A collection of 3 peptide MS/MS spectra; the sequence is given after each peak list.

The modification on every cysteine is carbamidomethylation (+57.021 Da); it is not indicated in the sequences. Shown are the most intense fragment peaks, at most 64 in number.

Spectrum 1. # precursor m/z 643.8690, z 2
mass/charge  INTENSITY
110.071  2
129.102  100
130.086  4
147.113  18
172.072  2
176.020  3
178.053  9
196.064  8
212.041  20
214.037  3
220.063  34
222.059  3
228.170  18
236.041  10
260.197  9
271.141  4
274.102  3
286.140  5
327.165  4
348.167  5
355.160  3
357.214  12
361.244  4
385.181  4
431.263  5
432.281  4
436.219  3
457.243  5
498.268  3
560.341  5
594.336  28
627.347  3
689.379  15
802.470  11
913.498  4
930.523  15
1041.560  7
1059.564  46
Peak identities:
  147.113 y1 +K
  260.197 y2 +L
  689.379 y6
  802.470 y7 +L
  930.523 y8 +Q
  1059.564 y9 +E
  228.170 b2 +KV
  357.214 b3 +E
  129.102 y1-H2O
  130.086 y1-NH3
  913.498 y8-NH3
  1041.560 y9-H2O
Best candidate: KVEQLVQDSLK
Match probability: 95%
Modifications: none

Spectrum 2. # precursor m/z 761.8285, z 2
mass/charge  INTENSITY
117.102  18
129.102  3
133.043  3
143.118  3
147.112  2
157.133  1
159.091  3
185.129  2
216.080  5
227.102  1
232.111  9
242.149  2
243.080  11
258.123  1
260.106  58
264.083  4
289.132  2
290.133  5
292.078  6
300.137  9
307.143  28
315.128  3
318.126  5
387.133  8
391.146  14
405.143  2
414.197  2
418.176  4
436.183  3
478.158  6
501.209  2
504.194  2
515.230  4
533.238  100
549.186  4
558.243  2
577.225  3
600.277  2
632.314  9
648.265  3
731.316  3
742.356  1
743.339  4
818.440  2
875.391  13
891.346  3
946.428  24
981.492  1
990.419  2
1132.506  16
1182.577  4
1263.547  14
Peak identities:
  147.112 y1 +K
  307.143 y2 +C
  436.183 y3 +E
  533.238 y4 +P
  875.391 y7 +DQV
  946.428 y8 +A
  1132.506 y9 +W
  1263.547 y10 +M
  260.106 b2 +VC
  391.146 b3 +M
  577.225 b4 +W
  648.265 b5 +A
  891.346 b7 +DQ
  990.419 b8 +V
  129.102 y1-H2O
  289.132 y2-H2O
  418.176 y3-H2O
  515.230 y4-H2O
  742.356 y6-H2O
  743.339 y6-NH3
  558.243 y9-NH3++
  232.111 a2
  227.102 int. PE
  258.123 int. WA
  264.083 int. CM-CO
  290.133 int. MW-CO
  292.078 int. CM
  315.128 int. ADQ
  318.126 int. MW
  387.133 int. PEC
  414.197 int. ADQV
  478.158 int. CMW
  501.209 int. WADQ
  504.194 int. MWAD
  133.043 immonium C(cam)
  159.091 immonium W
Best candidate: VCMWADQVPECK
Match probability: 99%
Modifications: only the fixed ones

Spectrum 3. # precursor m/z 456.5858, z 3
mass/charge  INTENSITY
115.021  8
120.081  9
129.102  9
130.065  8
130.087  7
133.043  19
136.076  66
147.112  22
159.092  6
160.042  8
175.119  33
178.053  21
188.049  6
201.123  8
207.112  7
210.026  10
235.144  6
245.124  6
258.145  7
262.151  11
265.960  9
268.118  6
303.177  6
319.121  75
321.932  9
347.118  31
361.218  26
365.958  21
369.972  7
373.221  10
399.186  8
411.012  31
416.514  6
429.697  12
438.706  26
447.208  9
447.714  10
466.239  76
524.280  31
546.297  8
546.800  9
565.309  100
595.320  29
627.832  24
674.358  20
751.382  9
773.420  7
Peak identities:
  175.119 y1 +R
  262.151 y2 +S
  361.218 y3 +V
  524.280 y4 +Y
  595.320 y5 +A
  546.297 y10++
  627.832 y11++ +Y
  674.358 b6
  773.420 b7 +V
  245.124 y2-NH3
  258.145 int. SVA
  136.076 immonium Y
  546.800 y10++ isotope
Best candidate: LYRPGSVAYVSR
Match probability: 99%
Modifications: none

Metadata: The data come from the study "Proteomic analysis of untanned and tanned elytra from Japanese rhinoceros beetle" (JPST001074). Sample conditions: material: elytra; time: tanned elytra stage; method: TripleTOF 5600. Digestion protease: trypsin.